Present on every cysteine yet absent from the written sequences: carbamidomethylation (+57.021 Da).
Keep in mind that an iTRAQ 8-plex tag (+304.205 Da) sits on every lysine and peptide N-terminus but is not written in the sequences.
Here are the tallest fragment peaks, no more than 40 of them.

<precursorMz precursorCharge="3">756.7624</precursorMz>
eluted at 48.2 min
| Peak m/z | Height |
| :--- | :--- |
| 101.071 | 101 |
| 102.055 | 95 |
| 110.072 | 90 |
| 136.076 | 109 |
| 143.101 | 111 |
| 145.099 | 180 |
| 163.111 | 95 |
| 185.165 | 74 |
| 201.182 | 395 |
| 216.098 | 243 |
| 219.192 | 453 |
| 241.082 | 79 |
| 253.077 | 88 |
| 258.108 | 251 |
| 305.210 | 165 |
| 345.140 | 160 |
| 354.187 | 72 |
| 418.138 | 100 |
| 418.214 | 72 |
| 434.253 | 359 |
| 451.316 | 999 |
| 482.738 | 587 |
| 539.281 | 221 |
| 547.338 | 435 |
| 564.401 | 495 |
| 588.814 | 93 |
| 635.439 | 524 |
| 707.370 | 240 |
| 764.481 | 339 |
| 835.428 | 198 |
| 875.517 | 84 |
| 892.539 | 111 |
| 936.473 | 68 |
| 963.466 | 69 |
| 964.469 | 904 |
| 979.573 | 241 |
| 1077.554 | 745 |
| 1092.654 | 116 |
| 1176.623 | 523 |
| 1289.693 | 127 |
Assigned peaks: 451.316 is y1+ +K; 564.401 is y2+ +L; 635.439 is y3+ +A; 764.481 is y4+ +E; 892.539 is y5+ +Q; 979.573 is y6+ +S; 1092.654 is y7+ +L; 434.253 is b1+ +E; 547.338 is b2+ +I; 707.370 is b3+ +C; 835.428 is b4+ +Q; 964.469 is b5+ +E; 1077.554 is b6+ +L; 1176.623 is b7+ +V; 875.517 is y5-NH3+; 936.473 is a5+; 216.098 is int. SQ; 258.108 is int. QE; 345.140 is int. SQE; 418.138 is int. CQE; 101.071 is Q immonium; 102.055 is E immonium; 305.210 is tag ion
Top candidate: EICQELVLSQEALK
Estimated confidence: 0.99
Alternatives: none found
PTMs: only the fixed ones | Formula: C85[13C]14H170N24[15N]2O31S | Error: -0.1 ppm | Backbone bonds with an ion: 13 of 13 | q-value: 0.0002 | From protein: Phosphotransferase (C7M84_004517, A0A423TKA2) | Taxon: Penaeus vannamei | Order not fixed by the main ion series: none

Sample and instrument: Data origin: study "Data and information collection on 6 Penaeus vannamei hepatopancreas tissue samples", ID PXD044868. In terms of species, the sample is from Penaeus vannamei. Sample conditions: material: hepatopancreas; treatment: white spot syndrome virus infection; time: 12 h post infection. The digestion used trypsin. MS used: Q Exactive HF.